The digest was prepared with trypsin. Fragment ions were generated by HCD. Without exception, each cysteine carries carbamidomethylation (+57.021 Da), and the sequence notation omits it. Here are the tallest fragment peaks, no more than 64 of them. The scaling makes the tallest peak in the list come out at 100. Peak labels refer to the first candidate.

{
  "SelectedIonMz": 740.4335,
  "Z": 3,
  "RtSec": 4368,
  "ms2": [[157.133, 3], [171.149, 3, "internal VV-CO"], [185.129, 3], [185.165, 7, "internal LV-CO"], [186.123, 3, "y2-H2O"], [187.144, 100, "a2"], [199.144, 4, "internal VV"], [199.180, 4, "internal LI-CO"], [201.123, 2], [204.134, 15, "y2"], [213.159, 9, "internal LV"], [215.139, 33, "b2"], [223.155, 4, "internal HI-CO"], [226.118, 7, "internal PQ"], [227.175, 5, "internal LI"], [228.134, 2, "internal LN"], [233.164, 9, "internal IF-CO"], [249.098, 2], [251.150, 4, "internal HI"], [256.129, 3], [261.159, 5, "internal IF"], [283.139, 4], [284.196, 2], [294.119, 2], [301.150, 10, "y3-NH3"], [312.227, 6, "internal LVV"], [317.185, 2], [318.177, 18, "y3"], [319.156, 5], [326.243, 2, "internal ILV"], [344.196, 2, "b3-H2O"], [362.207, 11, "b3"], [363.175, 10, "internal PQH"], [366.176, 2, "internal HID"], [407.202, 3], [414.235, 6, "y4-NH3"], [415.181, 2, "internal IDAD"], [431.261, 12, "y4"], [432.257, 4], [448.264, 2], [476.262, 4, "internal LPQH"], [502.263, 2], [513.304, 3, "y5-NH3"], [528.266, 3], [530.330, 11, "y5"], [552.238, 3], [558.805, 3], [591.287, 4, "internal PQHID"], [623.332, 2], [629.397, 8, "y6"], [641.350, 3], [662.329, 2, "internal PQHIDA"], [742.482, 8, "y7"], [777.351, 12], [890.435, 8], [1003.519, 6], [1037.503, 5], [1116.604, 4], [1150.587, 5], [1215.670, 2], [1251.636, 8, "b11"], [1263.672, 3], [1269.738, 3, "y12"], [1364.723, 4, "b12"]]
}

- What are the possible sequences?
  TIFLPQHIDADLILVVLNGK
Estimated confidence: 99%

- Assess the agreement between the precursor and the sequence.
  The expected m/z is 740.4315, making the error +2.8 ppm.